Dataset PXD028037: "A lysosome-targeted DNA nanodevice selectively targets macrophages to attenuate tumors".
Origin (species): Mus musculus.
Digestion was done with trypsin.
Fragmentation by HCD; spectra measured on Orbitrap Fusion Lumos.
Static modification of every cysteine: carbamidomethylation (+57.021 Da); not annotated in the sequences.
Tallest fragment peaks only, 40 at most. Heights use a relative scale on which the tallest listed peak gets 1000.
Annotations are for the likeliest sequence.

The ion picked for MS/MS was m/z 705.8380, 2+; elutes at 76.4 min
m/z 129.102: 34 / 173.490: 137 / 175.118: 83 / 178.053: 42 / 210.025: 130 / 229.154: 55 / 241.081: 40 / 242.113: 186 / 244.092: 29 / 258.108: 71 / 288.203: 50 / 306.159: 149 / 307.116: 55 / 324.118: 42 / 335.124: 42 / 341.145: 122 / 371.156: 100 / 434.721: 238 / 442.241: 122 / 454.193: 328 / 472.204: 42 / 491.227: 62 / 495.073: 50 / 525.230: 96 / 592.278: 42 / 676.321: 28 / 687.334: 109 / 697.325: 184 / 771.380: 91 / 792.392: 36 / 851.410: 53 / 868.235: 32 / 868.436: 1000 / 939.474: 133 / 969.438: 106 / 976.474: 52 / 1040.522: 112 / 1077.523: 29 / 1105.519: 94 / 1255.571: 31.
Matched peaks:
* 175.118 = y(1)
* 306.159 = y(2)
* 442.241 = b(4)
* 697.325 = precursor-NH3++
* 969.438 = y(7)
* 976.474 = b(8)
* 1077.523 = a(9)
* 1105.519 = b(9)
Assignment: RLGDLYEEEMR
Confidence in the match: 0.75
Lower-ranked matches: none close